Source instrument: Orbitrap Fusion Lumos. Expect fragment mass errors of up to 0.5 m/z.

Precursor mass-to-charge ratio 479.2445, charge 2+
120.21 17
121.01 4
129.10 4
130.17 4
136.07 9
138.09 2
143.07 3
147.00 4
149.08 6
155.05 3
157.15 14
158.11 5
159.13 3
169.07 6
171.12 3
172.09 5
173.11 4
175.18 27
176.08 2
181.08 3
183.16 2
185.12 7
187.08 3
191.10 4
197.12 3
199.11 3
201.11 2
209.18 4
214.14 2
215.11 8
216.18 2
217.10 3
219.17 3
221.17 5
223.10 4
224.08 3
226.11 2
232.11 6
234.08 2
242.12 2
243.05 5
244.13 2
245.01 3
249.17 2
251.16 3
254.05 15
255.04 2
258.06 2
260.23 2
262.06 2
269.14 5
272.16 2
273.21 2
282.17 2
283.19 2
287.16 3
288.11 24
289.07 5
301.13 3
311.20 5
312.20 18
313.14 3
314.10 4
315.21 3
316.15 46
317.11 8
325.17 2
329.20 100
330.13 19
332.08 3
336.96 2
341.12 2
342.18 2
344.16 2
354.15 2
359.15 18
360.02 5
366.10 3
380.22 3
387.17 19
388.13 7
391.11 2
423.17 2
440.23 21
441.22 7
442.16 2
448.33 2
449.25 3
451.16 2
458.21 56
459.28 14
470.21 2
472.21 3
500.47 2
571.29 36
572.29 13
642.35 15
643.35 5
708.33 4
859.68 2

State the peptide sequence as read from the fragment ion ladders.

The precursor at m/z 479.2445 with charge 2+ has a neutral mass of 956.474 Da.

Series: y; read from: C-terminus; start: water plus a proton (19.018):
y1 175.18: +156.16 = R
y2 232.11: +56.93 = G
y3 329.20: +97.09 = P
y4 458.21: +129.01 = E
y5 571.29: +113.08 = L/I
y6 642.35: +71.06 = A
Between the last y ion and the whole peptide (MH+): 315.13 = tentatively E + W, order unknown

b ladder from the N-terminus, baseline proton = 1.007:
b2 169.07: +168.06 = tentatively A + P, order unknown
b3 316.15: +147.08 = F
b4 387.17: +71.02 = A

Partial sequence: <168.06>FALEPGR. Read L as L or I.

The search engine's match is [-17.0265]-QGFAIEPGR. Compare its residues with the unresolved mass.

[-17.0265]-QG weighs 168.053, for the gap of 168.06.
Whole peptide: calculated 956.472 Da, measured 956.474.

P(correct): 99%
Assigned peaks: 329.20 y3, 458.21 y4, 316.15 b3, 571.29 y5, 175.18 y1, 288.11 a3, 440.23 y4-H2O, 387.17 b4, 312.20 y3-NH3, 359.15 a4, 120.21 immonium F, 642.35 y6, 157.15 y1-H2O, 459.28 y4 iso1, 572.29 y5 iso1, 215.11 y2-NH3, 388.13 b4 iso1, 169.07 b2, 232.11 y2, 311.20 y3-H2O, 643.35 y6 iso1, 708.33 b7-H2O